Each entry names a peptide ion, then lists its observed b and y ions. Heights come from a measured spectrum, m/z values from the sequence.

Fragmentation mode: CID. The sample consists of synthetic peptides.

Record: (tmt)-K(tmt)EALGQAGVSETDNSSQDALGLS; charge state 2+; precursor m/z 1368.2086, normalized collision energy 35
587.428 6 b1+
703.362 1 y7+
716.471 8 b2+
764.940 3 b11++
787.508 8 b3+
815.464 3 b12++
872.978 18 b13++
900.592 14 b4+
929.999 6 b14++
957.613 6 b5+
973.515 7 b15++
991.469 2 y10+
1017.031 3 b16++
1081.061 12 b17++
1085.672 18 b6+
1138.574 100 b18++
1156.709 20 b7+
1174.093 53 b19++
1207.544 4 y12+
1213.730 11 b8+
1230.635 49 b20++
1259.145 54 b21++
1312.799 33 b9+
1315.687 57 b22++
1336.586 1 y13+
1399.831 5 b10+
1423.618 2 y14+
1528.874 13 b11+
1579.708 1 y16+
1629.921 5 b12+
1744.948 21 b13+
1835.825 2 y19+
1858.991 4 b14+
1946.023 2 b15+

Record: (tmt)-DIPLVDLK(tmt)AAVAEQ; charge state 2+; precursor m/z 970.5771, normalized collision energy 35
345.197 37 b1+
347.156 1 y3+
458.281 38 b2+
555.334 9 b3+
588.299 1 y6+
668.418 11 b4+
676.931 12 b8++
693.414 2 y11++
712.450 31 b9++
741.940 8 y12++
747.968 64 b10++
767.486 15 b5+
797.503 81 b11++
798.482 16 y13++
833.021 49 b12++
882.513 48 b6+
897.542 100 b13++
945.557 7 y7+
995.597 5 b7+
1058.641 37 y8+
1173.668 13 y9+
1272.736 5 y10+
1352.855 5 b8+
1423.892 2 b9+
1482.873 34 y12+
1494.930 2 b10+
1593.998 2 b11+
1595.957 5 y13+
1665.035 1 b12+

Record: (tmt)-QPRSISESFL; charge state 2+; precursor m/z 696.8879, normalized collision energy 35
279.170 12 y2+
358.229 55 b1+
366.202 1 y3+
406.253 6 b5++
449.769 18 b6++
455.282 1 b2+
514.290 77 b7++
557.806 86 b8++
582.277 3 y5+
611.383 10 b3+
631.341 100 b9++
811.499 8 b5+
898.531 6 b6+
938.494 3 y8+
1027.573 18 b7+
1035.547 99 y9+
1114.605 26 b8+
1261.674 5 b9+

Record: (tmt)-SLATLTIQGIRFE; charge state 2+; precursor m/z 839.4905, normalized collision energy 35
295.129 6 y2+
317.202 27 b1+
430.286 46 b2+
431.743 4 y7++
451.230 13 y3+
482.267 2 y8++
501.323 44 b3+
564.314 8 y4+
589.332 4 y10++
602.371 42 b4+
621.336 31 y5+
624.851 4 y11++
681.393 10 y12++
692.430 96 b11++
715.455 63 b5+
749.394 35 y6+
765.964 94 b12++
816.503 87 b6+
862.478 33 y7+
929.587 33 b7+
963.526 54 y8+
1057.646 42 b8+
1076.610 48 y9+
1114.667 31 b9+
1177.658 65 y10+
1227.751 19 b10+
1248.695 100 y11+
1361.779 35 y12+
1383.852 2 b11+

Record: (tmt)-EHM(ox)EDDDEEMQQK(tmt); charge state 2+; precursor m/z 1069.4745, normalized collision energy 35
359.213 16 b1+
376.276 15 y1+
496.272 18 b2+
504.334 16 y2+
632.393 15 y3+
643.307 5 b3+
688.261 2 b9++
753.782 1 b10++
763.433 39 y4+
772.350 9 b4+
817.811 1 b11++
881.840 5 b12++
887.377 44 b5+
890.372 20 y12++
892.476 25 y5+
1002.404 44 b6+
1021.519 100 y6+
1117.431 46 b7+
1136.546 86 y7+
1246.473 9 b8+
1251.572 85 y8+
1366.599 24 y9+
1375.516 12 b9+
1495.642 19 y10+
1506.556 8 b10+
1634.615 6 b11+
1642.677 9 y11+
1762.673 11 b12+
1779.736 9 y12+

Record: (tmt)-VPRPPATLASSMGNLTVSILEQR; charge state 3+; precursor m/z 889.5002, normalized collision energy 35
303.178 20 y2+
329.239 20 b1+
388.753 7 b5++
432.220 13 y3+
531.337 7 b8++
545.304 33 y4+
566.856 20 b9++
610.372 13 b10++
615.346 7 y11++
653.888 53 b11++
658.388 20 y5+
719.408 27 b12++
745.420 53 y6+
747.919 33 b13++
776.498 7 b5+
804.940 87 b14++
844.489 60 y7+
847.535 20 b6+
859.959 7 y16++
861.482 100 b15++
912.006 33 b16++
945.536 60 y8+
948.583 7 b7+
961.540 33 b17++
994.528 7 y19++
1005.056 20 b18++
1043.054 13 y20++
1058.620 20 y9+
1061.667 40 b8+
1118.140 13 b20++
1132.704 7 b9+
1169.631 53 y22++
1172.663 13 y10+
1182.661 47 b21++
1219.736 13 b10+
1229.685 40 y11+
1246.691 13 b22++
1306.768 7 b11+
1360.725 7 y12+
1447.757 7 y13+
1534.789 7 y14+

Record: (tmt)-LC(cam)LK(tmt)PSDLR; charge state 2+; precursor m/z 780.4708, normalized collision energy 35
288.203 56 y2+
343.254 4 b1+
487.317 3 b4++
503.285 4 b2+
587.315 11 y5+
609.347 3 y8++
616.369 4 b3+
636.873 19 b7++
693.415 5 b8++
944.573 5 y6+
973.627 20 b4+
1057.657 4 y7+
1157.712 1 b6+
1217.687 9 y8+
1272.739 100 b7+
1385.823 4 b8+